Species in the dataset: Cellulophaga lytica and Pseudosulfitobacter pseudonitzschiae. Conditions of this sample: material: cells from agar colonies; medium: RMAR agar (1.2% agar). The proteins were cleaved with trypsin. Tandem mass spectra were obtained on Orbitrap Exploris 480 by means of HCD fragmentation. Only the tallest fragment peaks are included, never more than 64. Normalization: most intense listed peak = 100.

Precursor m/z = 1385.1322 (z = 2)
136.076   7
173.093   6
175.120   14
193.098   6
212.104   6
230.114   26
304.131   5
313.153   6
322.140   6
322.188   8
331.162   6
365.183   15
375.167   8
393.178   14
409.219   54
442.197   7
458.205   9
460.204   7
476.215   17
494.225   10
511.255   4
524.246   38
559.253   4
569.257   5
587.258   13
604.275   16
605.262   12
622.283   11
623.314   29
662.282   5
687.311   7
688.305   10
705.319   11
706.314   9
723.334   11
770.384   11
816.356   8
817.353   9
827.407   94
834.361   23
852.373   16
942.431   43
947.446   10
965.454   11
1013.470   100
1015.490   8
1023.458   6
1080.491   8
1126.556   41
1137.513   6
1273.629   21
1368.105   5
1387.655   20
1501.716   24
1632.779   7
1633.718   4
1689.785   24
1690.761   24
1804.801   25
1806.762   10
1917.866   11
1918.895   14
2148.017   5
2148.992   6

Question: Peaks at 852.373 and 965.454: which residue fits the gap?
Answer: The step is 113.081; leucine or isoleucine (L/I) has residue mass 113.084 and matches it.

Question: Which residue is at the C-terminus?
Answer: R, that is, arginine.

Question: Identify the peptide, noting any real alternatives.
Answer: TAGYTQTEIDGMNNFIADGFVDSFR
Est. probability: 0.99
Alternatives: none in contention

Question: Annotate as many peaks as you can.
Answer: 136.076: Imm-Y; 173.093: b2; 175.120: y1; 212.104: b3-H2O; 230.114: b3; 304.131: int GYT-H2O; 313.153: int TQT-H2O; 322.140: int GYT; 322.188: y2; 331.162: int TQT; 365.183: a4; 375.167: b4-H2O; 393.178: b4; 409.219: y3; 460.204: int TQTE; 476.215: b5-H2O; 494.225: b5; 524.246: y4; 604.275: b6-H2O; 605.262: b6-NH3; 622.283: b6; 623.314: y5; 705.319: b7-H2O; 706.314: b7-NH3; 723.334: b7; 770.384: y6; 827.407: y7; 834.361: b8-H2O; 852.373: b8; 942.431: y8; 947.446: b9-H2O; 965.454: b9; 1013.470: y9; 1080.491: b10; 1126.556: y10; 1137.513: b11; 1273.629: y11; 1387.655: y12; 1501.716: y13; 1632.779: y14; 1689.785: y15; 1804.801: y16; 1917.866: y17

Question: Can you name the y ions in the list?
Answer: y1, y2, y3, y4, y5, y6, y7, y8, y9, y10, y11, y12, y13, y14, y15, y16 and y17.

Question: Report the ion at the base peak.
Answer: The peak at m/z 1013.470 belongs to y9, i.e. the last 9 residues (ADGFVDSFR), charge 1+.

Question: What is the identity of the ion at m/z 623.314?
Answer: The ion observed at m/z 623.314 is y5. It represents the last 5 residues (VDSFR), charge 1+.

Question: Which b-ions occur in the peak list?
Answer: b2, b3, b4, b5, b6, b7, b8, b9, b10 and b11.